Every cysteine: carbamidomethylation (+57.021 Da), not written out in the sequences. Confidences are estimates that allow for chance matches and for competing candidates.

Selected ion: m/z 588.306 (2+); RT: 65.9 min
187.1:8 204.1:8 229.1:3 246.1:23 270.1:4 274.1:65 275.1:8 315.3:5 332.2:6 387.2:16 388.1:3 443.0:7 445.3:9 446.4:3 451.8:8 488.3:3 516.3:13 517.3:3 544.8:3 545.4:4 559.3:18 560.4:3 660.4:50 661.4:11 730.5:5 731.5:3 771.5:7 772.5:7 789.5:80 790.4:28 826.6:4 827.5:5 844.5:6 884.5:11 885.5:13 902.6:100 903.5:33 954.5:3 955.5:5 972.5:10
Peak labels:
- y2-17, 187.1
- y2, 204.1
- a2, 246.1
- b2, 274.1
- y3-17, 315.3
- y3, 332.2
- b3, 387.2
- b3 M+1, 388.1
- y4, 445.3
- y4 M+1, 446.4
- y8(2+), 451.8
- a4, 488.3
- b4, 516.3
- b4 M+1, 517.3
- y9(2+), 544.8
- y5, 559.3
- y5 M+1, 560.4
- y6, 660.4
- y6 M+1, 661.4
- y7-18, 771.5
- y7, 789.5
- y7 M+1, 790.4
- b7-17, 827.5
- b7, 844.5
- y8-18, 884.5
- y8-17, 885.5
- y8, 902.6
- y8 M+1, 903.5
- b8-18, 954.5
- b8-17, 955.5
- b8, 972.5
Likeliest peptide: SWLETNLQGK (prob. 99%)
Modifications: none
Formula: C52H82N14O17
Theoretical neutral mass: 1174.5982 Da
Explained intensity: 93%
Observed mass: 1174.597 Da
Residues whose order the peaks leave open: G9-K10

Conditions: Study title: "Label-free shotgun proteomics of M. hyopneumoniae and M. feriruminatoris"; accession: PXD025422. The study's record names Mesomycoplasma hyopneumoniae 232 and Mycoplasma feriruminatoris. Protein cleavage by trypsin. Which instrument and fragmentation? LTQ Orbitrap Velos and CID. Low-resolution MS/MS; allow 0.5 m/z on fragment masses.